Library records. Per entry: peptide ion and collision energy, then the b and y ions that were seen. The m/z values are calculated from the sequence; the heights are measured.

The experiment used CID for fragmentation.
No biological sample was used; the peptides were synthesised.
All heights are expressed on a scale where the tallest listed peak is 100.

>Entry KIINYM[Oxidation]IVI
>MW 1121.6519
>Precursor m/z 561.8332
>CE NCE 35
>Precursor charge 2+
mass/charge | I(rel) | Annotation
--- | --- | ---
231.170 | 6 | y2
235.160 | 1 | b4 2+
242.186 | 1 | b2
344.254 | 1 | y3
355.270 | 6 | b3
390.210 | 2 | b6 2+
446.752 | 19 | b7 2+
469.313 | 2 | b4
491.290 | 4 | y4
496.286 | 100 | b8 2+
632.377 | 4 | b5
654.353 | 2 | y5
768.396 | 4 | y6
779.412 | 5 | b6
881.480 | 1 | y7
892.496 | 31 | b7
991.565 | 28 | b8
994.564 | 1 | y8

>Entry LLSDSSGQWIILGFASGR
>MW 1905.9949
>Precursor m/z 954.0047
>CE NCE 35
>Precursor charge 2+
mass/charge | I(rel) | Annotation
--- | --- | ---
314.207 | 1 | b3
319.172 | 6 | y3
390.210 | 20 | y4
429.234 | 5 | b4
467.279 | 1 | y9 2+
516.266 | 4 | b5
537.278 | 15 | y5
560.319 | 2 | y10 2+
594.299 | 96 | y6
603.298 | 4 | b6
624.348 | 3 | y11 2+
660.320 | 5 | b7
696.375 | 2 | y13 2+
707.383 | 67 | y7
788.378 | 14 | b8
797.405 | 8 | y15 2+
820.468 | 100 | y8
840.921 | 21 | y16 2+
897.463 | 11 | y17 2+
933.552 | 37 | y9
974.458 | 12 | b9
1087.542 | 42 | b10
1119.631 | 31 | y10
1200.626 | 32 | b11
1247.690 | 5 | y11
1304.711 | 17 | y12
1313.710 | 34 | b12
1370.731 | 9 | b13
1391.743 | 9 | y13
1478.775 | 8 | y14
1517.800 | 11 | b14
1588.837 | 6 | b15
1593.802 | 2 | y15
1675.869 | 2 | b16
1680.834 | 2 | y16
1732.891 | 2 | b17

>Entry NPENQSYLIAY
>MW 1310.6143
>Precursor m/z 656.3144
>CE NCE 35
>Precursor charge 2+
mass/charge | I(rel) | Annotation
--- | --- | ---
212.103 | 1 | b2
253.118 | 45 | y2
341.146 | 2 | b3
366.202 | 10 | y3
455.188 | 2 | b4
479.286 | 17 | y4
583.247 | 15 | b5
642.350 | 10 | y5
670.279 | 4 | b6
729.382 | 7 | y6
833.342 | 18 | b7
857.440 | 2 | y7
946.427 | 41 | b8
971.483 | 1 | y8
1059.510 | 100 | b9
1100.526 | 1 | y9
1130.548 | 30 | b10
1197.579 | 1 | y10

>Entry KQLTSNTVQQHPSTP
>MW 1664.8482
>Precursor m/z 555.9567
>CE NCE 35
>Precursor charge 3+
mass/charge | I(rel) | Annotation
--- | --- | ---
217.118 | 1 | y2
236.150 | 1 | b4 2+
257.161 | 1 | b2
304.150 | 1 | y3
336.687 | 1 | b6 2+
370.245 | 1 | b3
387.211 | 4 | b7 2+
397.693 | 4 | y7 2+
401.203 | 2 | y4
436.745 | 16 | b8 2+
447.227 | 3 | y8 2+
471.293 | 3 | b4
497.751 | 3 | y9 2+
500.775 | 5 | b9 2+
538.262 | 24 | y5
558.325 | 1 | b5
564.804 | 1 | b10 2+
598.289 | 1 | y11 2+
633.333 | 6 | b11 2+
648.813 | 1 | y12 2+
666.321 | 3 | y6
672.367 | 2 | b6
681.860 | 2 | b12 2+
705.355 | 1 | y13 2+
725.376 | 6 | b13 2+
769.384 | 5 | y14 2+
773.415 | 5 | b7
775.900 | 100 | b14 2+
794.379 | 19 | y7
872.484 | 3 | b8
893.448 | 1 | y8
994.495 | 1 | y9
1000.542 | 1 | b9
1265.660 | 1 | b11

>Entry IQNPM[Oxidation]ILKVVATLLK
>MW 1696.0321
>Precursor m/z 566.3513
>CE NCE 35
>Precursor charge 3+
mass/charge | I(rel) | Annotation
--- | --- | ---
187.144 | 1 | y3 2+
237.668 | 1 | y4 2+
242.150 | 8 | b2
260.197 | 1 | y2
356.193 | 2 | b3
372.255 | 1 | y7 2+
373.281 | 1 | y3
436.302 | 1 | y8 2+
453.246 | 2 | b4
474.329 | 1 | y4
477.776 | 1 | b8 2+
492.844 | 1 | y9 2+
527.310 | 1 | b9 2+
545.366 | 8 | y5
549.386 | 3 | y10 2+
600.281 | 1 | b5
612.363 | 1 | b11 2+
622.904 | 1 | y11 2+
644.434 | 1 | y6
662.886 | 1 | b12 2+
671.431 | 19 | y12 2+
713.365 | 1 | b6
719.429 | 1 | b13 2+
728.452 | 100 | y13 2+
743.503 | 4 | y7
792.481 | 16 | y14 2+
826.449 | 1 | b7
871.598 | 1 | y8
954.544 | 1 | b8
984.682 | 1 | y9
1053.613 | 1 | b9
1097.766 | 1 | y10
1244.801 | 1 | y11

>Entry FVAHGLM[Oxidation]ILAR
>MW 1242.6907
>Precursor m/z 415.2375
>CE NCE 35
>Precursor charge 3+
mass/charge | I(rel) | Annotation
--- | --- | ---
175.119 | 1 | y1
180.124 | 1 | y3 2+
228.124 | 1 | b4 2+
236.666 | 2 | y4 2+
246.156 | 14 | y2
247.144 | 16 | b2
256.634 | 1 | b5 2+
310.183 | 8 | y5 2+
313.176 | 2 | b6 2+
318.181 | 1 | b3
359.240 | 23 | y3
366.725 | 1 | y6 2+
386.694 | 14 | b7 2+
395.236 | 2 | y7 2+
443.236 | 9 | b8 2+
455.240 | 2 | b4
463.766 | 5 | y8 2+
472.324 | 29 | y4
499.284 | 88 | y9 2+
499.778 | 100 | b9 2+
512.262 | 1 | b5
535.297 | 1 | b10 2+
548.818 | 29 | y10 2+
619.360 | 6 | y5
625.346 | 6 | b6
732.444 | 1 | y6
772.381 | 6 | b7
789.465 | 4 | y7
885.465 | 3 | b8
998.549 | 1 | b9

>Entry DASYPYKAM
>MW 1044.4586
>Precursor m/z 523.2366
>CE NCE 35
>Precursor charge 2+
mass/charge | I(rel) | Annotation
--- | --- | ---
150.058 | 1 | y1
187.071 | 5 | b2
221.095 | 4 | y2
274.103 | 8 | b3
305.157 | 2 | y5 2+
349.190 | 2 | y3
386.689 | 2 | y6 2+
413.193 | 1 | b7 2+
430.205 | 6 | y7 2+
437.167 | 16 | b4
448.711 | 3 | b8 2+
465.723 | 1 | y8 2+
512.254 | 2 | y4
534.219 | 1 | b5
609.307 | 100 | y5
697.283 | 1 | b6
772.370 | 17 | y6
825.378 | 7 | b7
859.402 | 14 | y7
896.415 | 19 | b8
930.439 | 1 | y8

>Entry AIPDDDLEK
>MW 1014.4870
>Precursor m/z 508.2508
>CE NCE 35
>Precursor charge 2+
mass/charge | I(rel) | Annotation
--- | --- | ---
147.113 | 1 | y1
185.128 | 6 | b2
276.155 | 17 | y2
282.181 | 1 | b3
310.150 | 2 | y5 2+
389.239 | 1 | y3
416.190 | 100 | y7 2+
504.266 | 1 | y4
512.235 | 1 | b5
619.293 | 1 | y5
734.320 | 1 | y6
740.346 | 24 | b7
831.373 | 31 | y7
869.389 | 2 | b8

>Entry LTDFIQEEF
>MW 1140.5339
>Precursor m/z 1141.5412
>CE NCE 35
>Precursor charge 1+
mass/charge | I(rel) | Annotation
--- | --- | ---
330.166 | 1 | b3
424.171 | 1 | y3
477.234 | 6 | b4
552.230 | 16 | y4
590.318 | 9 | b5
665.314 | 6 | y5
718.377 | 17 | b6
812.383 | 6 | y6
847.420 | 39 | b7
927.409 | 3 | y7
976.462 | 100 | b8
1028.457 | 1 | y8

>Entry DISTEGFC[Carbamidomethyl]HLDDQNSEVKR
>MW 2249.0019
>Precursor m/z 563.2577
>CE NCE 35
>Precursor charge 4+
mass/charge | I(rel) | Annotation
--- | --- | ---
175.119 | 1 | y1
229.118 | 100 | b2
266.166 | 1 | y4 2+
287.491 | 1 | y7 3+
303.214 | 2 | y2
309.682 | 1 | y5 2+
316.150 | 12 | b3
364.176 | 1 | y9 3+
366.704 | 1 | y6 2+
402.282 | 3 | y3
417.198 | 4 | b4
447.557 | 4 | y11 3+
488.246 | 6 | y8 2+
500.900 | 13 | y12 3+
524.214 | 2 | b9 2+
531.325 | 10 | y4
545.760 | 29 | y9 2+
546.241 | 25 | b5
549.923 | 84 | y13 3+
602.302 | 6 | y10 2+
603.262 | 3 | b6
618.357 | 3 | y5
638.269 | 2 | b11 2+
670.831 | 7 | y11 2+
674.638 | 5 | y17 3+
712.332 | 3 | y18 3+
732.400 | 4 | y6
750.847 | 6 | y12 2+
816.833 | 1 | b14 2+
824.381 | 2 | y13 2+
852.892 | 3 | y14 2+
860.349 | 1 | b15 2+
860.458 | 1 | y7
910.361 | 1 | b8
917.413 | 3 | y15 2+
924.871 | 1 | b16 2+
974.405 | 1 | b17 2+
975.485 | 1 | y8
1011.453 | 1 | y17 2+
1038.452 | 1 | b18 2+
1047.420 | 1 | b9
1090.512 | 1 | y9
1203.596 | 1 | y10
1719.692 | 1 | b15

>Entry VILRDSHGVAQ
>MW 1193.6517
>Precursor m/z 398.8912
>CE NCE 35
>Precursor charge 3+
mass/charge | I(rel) | Annotation
--- | --- | ---
147.076 | 8 | y1
213.160 | 15 | b2
218.114 | 6 | y2
241.676 | 1 | b4 2+
299.651 | 3 | y6 2+
317.182 | 1 | y3
357.164 | 1 | y7 2+
374.203 | 1 | y4
411.235 | 1 | b7 2+
435.215 | 2 | y8 2+
439.746 | 4 | b8 2+
482.345 | 4 | b4
489.280 | 33 | b9 2+
491.757 | 85 | y9 2+
511.262 | 1 | y5
524.799 | 100 | b10 2+
548.299 | 8 | y10 2+
597.372 | 4 | b5
598.294 | 1 | y6
713.321 | 1 | y7
821.463 | 1 | b7
878.484 | 1 | b8
977.553 | 1 | b9

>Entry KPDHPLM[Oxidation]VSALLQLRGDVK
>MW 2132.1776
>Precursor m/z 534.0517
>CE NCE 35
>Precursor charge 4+
mass/charge | I(rel) | Annotation
--- | --- | ---
160.085 | 1 | b4 3+
171.095 | 1 | b3 2+
181.108 | 1 | y3 2+
209.618 | 1 | y4 2+
226.155 | 3 | b2
230.131 | 2 | b6 3+
239.624 | 1 | b4 2+
246.181 | 95 | y2
272.496 | 4 | y7 3+
279.143 | 2 | b7 3+
288.150 | 5 | b5 2+
310.191 | 1 | y8 3+
312.165 | 1 | b8 3+
341.176 | 3 | b9 3+
341.182 | 3 | b3
344.211 | 1 | y6 2+
344.692 | 14 | b6 2+
361.208 | 1 | y3
371.564 | 2 | y10 3+
400.575 | 3 | y11 3+
402.550 | 3 | b11 3+
408.240 | 2 | y7 2+
418.210 | 35 | b7 2+
418.230 | 35 | y4
433.598 | 4 | y12 3+
440.244 | 3 | b12 3+
464.782 | 8 | y8 2+
467.744 | 27 | b8 2+
478.241 | 48 | b4
482.610 | 8 | y13 3+
482.931 | 8 | b13 3+
511.260 | 33 | b9 2+
520.304 | 33 | y14 3+
520.625 | 33 | b14 3+
521.324 | 19 | y9 2+
546.779 | 33 | b10 2+
552.655 | 75 | y15 3+
556.843 | 18 | y10 2+
572.659 | 45 | b15 3+
574.331 | 7 | y5
575.294 | 4 | b5
591.666 | 8 | b16 3+
598.342 | 17 | y16 3+
600.359 | 46 | y11 2+
603.321 | 58 | b11 2+
636.684 | 7 | y17 3+
649.893 | 53 | y12 2+
659.863 | 27 | b12 2+
687.415 | 12 | y6
688.378 | 12 | b6
723.411 | 100 | y13 2+
723.892 | 100 | b13 2+
779.953 | 4 | y14 2+
780.434 | 16 | b14 2+
815.473 | 2 | y7
828.479 | 10 | y15 2+
835.413 | 4 | b7
858.485 | 2 | b15 2+
886.996 | 1 | b16 2+
897.009 | 2 | y16 2+
928.557 | 1 | y8
934.482 | 1 | b8
944.509 | 6 | b17 2+
954.522 | 14 | y17 2+
994.043 | 1 | b18 2+
1003.049 | 1 | y18 2+
1021.514 | 1 | b9
1041.641 | 1 | y9
1092.551 | 2 | b10
1112.679 | 1 | y10
1205.635 | 2 | b11
1298.779 | 1 | y12
1318.719 | 1 | b12